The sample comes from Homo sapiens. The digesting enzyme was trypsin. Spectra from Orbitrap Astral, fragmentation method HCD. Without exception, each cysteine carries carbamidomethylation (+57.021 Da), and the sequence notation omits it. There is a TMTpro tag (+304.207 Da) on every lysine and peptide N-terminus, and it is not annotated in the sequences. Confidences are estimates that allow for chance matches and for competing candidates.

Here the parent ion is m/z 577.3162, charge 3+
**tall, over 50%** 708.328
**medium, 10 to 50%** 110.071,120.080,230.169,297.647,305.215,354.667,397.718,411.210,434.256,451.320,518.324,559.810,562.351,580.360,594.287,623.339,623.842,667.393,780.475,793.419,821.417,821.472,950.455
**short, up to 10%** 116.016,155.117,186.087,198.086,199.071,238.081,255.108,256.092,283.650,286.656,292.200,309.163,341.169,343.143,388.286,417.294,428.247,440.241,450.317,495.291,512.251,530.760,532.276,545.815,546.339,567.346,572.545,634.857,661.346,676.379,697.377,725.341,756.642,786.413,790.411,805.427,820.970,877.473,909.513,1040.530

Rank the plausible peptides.
  ECNLELSEK, 0.99

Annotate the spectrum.
* 451.320 = y1
* 580.360 = y2
* 667.393 = y3
* 780.475 = y4
* 909.513 = y5
* 434.256 = b1
* 594.287 = b2
* 708.328 = b3
* 821.417 = b4
* 950.455 = b5
* 562.351 = y2-H2O
* 793.419 = a4
* 305.215 = cleaved tag